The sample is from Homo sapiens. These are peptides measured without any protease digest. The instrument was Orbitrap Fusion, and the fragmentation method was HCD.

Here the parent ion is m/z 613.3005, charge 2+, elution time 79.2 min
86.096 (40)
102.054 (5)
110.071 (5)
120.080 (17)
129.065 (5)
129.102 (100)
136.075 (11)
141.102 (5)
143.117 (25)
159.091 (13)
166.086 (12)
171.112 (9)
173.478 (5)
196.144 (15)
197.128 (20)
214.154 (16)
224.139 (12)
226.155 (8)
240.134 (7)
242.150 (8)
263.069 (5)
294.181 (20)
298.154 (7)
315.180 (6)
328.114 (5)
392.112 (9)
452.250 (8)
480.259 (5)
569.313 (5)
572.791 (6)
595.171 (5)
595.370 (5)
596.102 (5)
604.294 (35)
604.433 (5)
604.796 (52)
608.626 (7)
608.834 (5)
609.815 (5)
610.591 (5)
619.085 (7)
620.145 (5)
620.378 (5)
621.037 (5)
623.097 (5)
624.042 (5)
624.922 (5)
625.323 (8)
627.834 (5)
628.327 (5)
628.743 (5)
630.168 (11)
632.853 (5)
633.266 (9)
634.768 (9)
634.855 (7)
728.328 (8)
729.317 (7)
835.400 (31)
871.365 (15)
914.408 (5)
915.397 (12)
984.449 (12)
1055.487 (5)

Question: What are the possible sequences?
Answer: QLIDM[Oxidation]EWKF - 0.99

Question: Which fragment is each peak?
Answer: 86.096 [immonium L/I], 102.054 [immonium E], 120.080 [immonium F], 159.091 [immonium W], 166.086 [y1], 214.154 [a2], 224.139 [b2-H2O], 242.150 [b2], 263.069 [internal DM[Oxidation]], 294.181 [y2], 315.180 [internal WK], 392.112 [internal DM[Oxidation]E], 452.250 [b4-H2O], 480.259 [y3], 604.294 [precursor-H2O^2], 604.796 [precursor-H2O^2 13C], 728.328 [b6-H2O], 729.317 [b6-NH3], 871.365 [y6], 914.408 [b7-H2O], 915.397 [b7-NH3], 984.449 [y7]

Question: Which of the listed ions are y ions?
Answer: y1, y2, y3, y6 and y7.

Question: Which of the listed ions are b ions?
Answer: b2.